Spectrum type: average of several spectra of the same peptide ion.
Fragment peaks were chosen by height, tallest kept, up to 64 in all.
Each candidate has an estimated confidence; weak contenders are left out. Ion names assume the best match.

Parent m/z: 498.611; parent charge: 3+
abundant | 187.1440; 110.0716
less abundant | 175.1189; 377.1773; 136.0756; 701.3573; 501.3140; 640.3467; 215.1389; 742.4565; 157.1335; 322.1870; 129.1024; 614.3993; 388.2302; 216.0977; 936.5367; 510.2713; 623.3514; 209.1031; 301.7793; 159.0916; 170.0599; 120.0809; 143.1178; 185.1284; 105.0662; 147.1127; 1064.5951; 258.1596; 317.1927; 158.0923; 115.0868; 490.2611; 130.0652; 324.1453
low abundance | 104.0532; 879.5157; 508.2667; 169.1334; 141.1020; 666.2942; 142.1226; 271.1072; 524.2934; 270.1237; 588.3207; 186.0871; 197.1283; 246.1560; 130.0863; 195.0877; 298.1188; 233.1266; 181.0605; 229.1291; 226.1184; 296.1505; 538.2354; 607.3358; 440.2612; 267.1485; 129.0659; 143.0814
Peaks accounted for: 175.1189 = y1+ +R; 246.1560 = y2+ +A; 317.1927 = y3+ +A; 388.2302 = y4+ +A; 501.3140 = y5+ +L; 614.3993 = y6+ +L; 742.4565 = y7+ +Q; 879.5157 = y8+ +H; 440.2612 = y8++; 936.5367 = y9+ +G; 1064.5951 = y10+ +Q; 640.3467 = y12++ +SQ; 215.1389 = b2+ +TL; 158.0923 = y1-NH3+; 229.1291 = y2-NH3+; 524.2934 = y10-NH3++; 588.3207 = y11-NH3++; 197.1283 = b2-H2O+; 187.1440 = a2+; 115.0868 = int AA-CO; 143.0814 = int AA; 157.1335 = int LA-CO; 185.1284 = int LA; 186.0871 = int QG; 195.0877 = int GH; 216.0977 = int SQ; 110.0716 = H immonium
Assignment: TLSQQGHQLLAAAR, probability 0.80 / TLSQQGHQILAAAR, probability 0.15

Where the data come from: This one is from Escherichia coli. Fragmentation type: HCD.